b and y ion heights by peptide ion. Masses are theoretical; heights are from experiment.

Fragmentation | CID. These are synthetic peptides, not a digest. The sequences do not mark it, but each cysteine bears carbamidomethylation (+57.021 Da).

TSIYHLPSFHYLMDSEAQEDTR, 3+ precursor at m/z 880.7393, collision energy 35
276.167 16 y(2)
302.171 2 b(3)
391.194 3 y(3)
465.234 1 b(4)
520.236 8 y(4)
523.769 3 b(9)(2+)
592.298 43 b(10)(2+)
602.293 12 b(5)
648.295 16 y(5)
673.830 79 b(11)(2+)
715.377 45 b(6)
719.332 36 y(6)
729.314 4 y(12)(2+)
730.372 79 b(12)(2+)
795.892 46 b(13)(2+)
797.844 11 y(13)(2+)
812.430 4 b(7)
848.374 15 y(7)
853.406 70 b(14)(2+)
871.378 13 y(14)(2+)
896.922 10 b(15)(2+)
899.462 2 b(8)
914.894 5 y(15)(2+)
935.406 44 y(8)
961.443 37 b(16)(2+)
963.420 93 y(16)(2+)
996.962 28 b(17)(2+)
1019.962 46 y(17)(2+)
1046.531 13 b(9)
1050.433 49 y(9)
1060.991 11 b(18)(2+)
1088.492 46 y(18)(2+)
1125.512 15 b(19)(2+)
1170.024 26 y(19)(2+)
1181.474 55 y(10)
1183.026 66 b(20)(2+)
1183.589 100 b(10)
1226.566 5 y(20)(2+)
1233.550 5 b(21)(2+)
1294.558 33 y(11)
1346.653 4 b(11)
1457.621 15 y(12)
1459.737 6 b(12)
1705.804 2 b(14)
1925.833 1 y(16)

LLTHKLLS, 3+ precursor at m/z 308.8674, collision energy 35
106.050 2 y(1)
227.175 5 b(2)
230.660 23 y(4)(2+)
233.145 1 b(4)(2+)
297.192 2 b(5)(2+)
299.190 9 y(5)(2+)
349.713 53 y(6)(2+)
353.734 3 b(6)(2+)
406.255 100 y(7)(2+)
410.276 10 b(7)(2+)
460.313 2 y(4)
593.377 1 b(5)

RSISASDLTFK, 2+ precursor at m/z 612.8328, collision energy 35
244.140 1 b(2)
294.181 21 y(2)
357.224 2 b(3)
395.229 12 y(3)
444.257 2 b(4)
466.246 8 b(9)(2+)
491.266 2 y(9)(2+)
508.313 57 y(4)
515.294 4 b(5)
602.326 3 b(6)
623.340 1 y(5)
710.372 2 y(6)
717.353 100 b(7)
781.409 1 y(7)
830.437 23 b(8)
868.441 2 y(8)
931.484 46 b(9)
981.525 2 y(9)
1068.557 6 y(10)
1078.553 34 b(10)

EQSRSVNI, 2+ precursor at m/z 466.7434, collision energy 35
246.145 100 y(2)
251.124 3 b(4)(2+)
258.108 8 b(2)
345.140 6 b(3)
401.196 48 b(7)(2+)
402.222 17 y(7)(2+)
432.245 6 y(4)
501.242 2 b(4)
588.346 6 y(5)
675.378 17 y(6)
687.342 21 b(6)
801.385 8 b(7)
803.437 5 y(7)

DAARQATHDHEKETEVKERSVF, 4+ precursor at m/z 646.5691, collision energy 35
357.680 2 b(7)(2+)
383.216 12 y(6)(2+)
414.210 4 b(4)
426.210 7 b(8)(2+)
432.751 53 y(7)(2+)
451.245 2 y(11)(3+)
454.217 2 b(12)(3+)
483.723 24 b(9)(2+)
497.272 3 y(8)(2+)
508.288 13 y(4)
530.913 7 b(14)(3+)
539.946 41 y(13)(3+)
542.268 4 b(5)
547.796 40 y(9)(2+)
552.253 11 b(10)(2+)
573.928 17 b(15)(3+)
578.288 10 y(14)(3+)
606.950 14 b(16)(3+)
612.317 6 y(10)(2+)
613.305 35 b(6)
616.774 29 b(11)(2+)
623.974 17 y(15)(3+)
637.330 100 y(5)
676.364 14 y(11)(2+)
680.821 13 b(12)(2+)
692.663 3 b(18)(3+)
714.353 15 b(7)
724.022 2 y(18)(3+)
740.886 16 y(12)(2+)
744.697 5 b(19)(3+)
745.343 9 b(13)(2+)
765.425 39 y(6)
773.707 3 b(20)(3+)
776.056 3 y(19)(3+)
795.866 6 b(14)(2+)
799.735 5 y(20)(3+)
806.730 27 b(21)(3+)
809.415 44 y(13)(2+)
851.412 45 b(8)
860.388 71 b(15)(2+)
864.494 17 y(7)
866.929 18 y(14)(2+)
909.922 29 b(16)(2+)
935.458 4 y(15)(2+)
966.439 27 b(9)
993.536 3 y(8)
1094.584 2 y(9)
1103.498 2 b(10)
1232.540 2 b(11)

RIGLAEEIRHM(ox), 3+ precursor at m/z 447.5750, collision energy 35
166.053 30 y(1)
220.653 2 b(4)(2+)
230.110 3 y(3)(2+)
256.171 2 b(5)(2+)
270.192 3 b(2)
286.652 47 y(4)(2+)
303.112 17 y(2)
320.692 4 b(6)(2+)
327.214 5 b(3)
351.174 26 y(5)(2+)
385.214 6 b(7)(2+)
415.695 24 y(6)(2+)
440.298 46 b(4)
441.756 100 b(8)(2+)
459.213 30 y(3)
511.335 65 b(5)
519.806 79 b(9)(2+)
536.266 6 y(9)(2+)
572.297 35 y(4)
588.336 82 b(10)(2+)
592.808 6 y(10)(2+)
640.378 48 b(6)
701.340 23 y(5)
769.420 38 b(7)
830.383 6 y(6)
882.504 3 b(8)
901.420 1 y(7)
1038.605 2 b(9)

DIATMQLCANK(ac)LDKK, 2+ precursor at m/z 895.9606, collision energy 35
275.208 11 y(2)
300.155 5 b(3)
390.235 8 y(3)
401.203 9 b(4)
503.319 22 y(4)
532.244 7 b(5)
566.313 1 y(9)(2+)
630.342 11 y(10)(2+)
644.805 3 b(11)(2+)
660.302 10 b(6)
673.424 13 y(5)
695.863 19 y(11)(2+)
701.347 2 b(12)(2+)
746.387 51 y(12)(2+)
758.860 3 b(13)(2+)
773.386 33 b(7)
781.905 78 y(13)(2+)
787.467 28 y(6)
822.908 4 b(14)(2+)
838.447 58 y(14)(2+)
858.504 41 y(7)
933.417 6 b(8)
1004.454 7 b(9)
1018.535 100 y(8)
1118.497 5 b(10)
1131.619 75 y(9)
1259.678 46 y(10)
1288.602 28 b(11)
1390.718 26 y(11)
1401.687 10 b(12)
1491.766 9 y(12)
1516.713 27 b(13)
1562.803 4 y(13)
1644.808 3 b(14)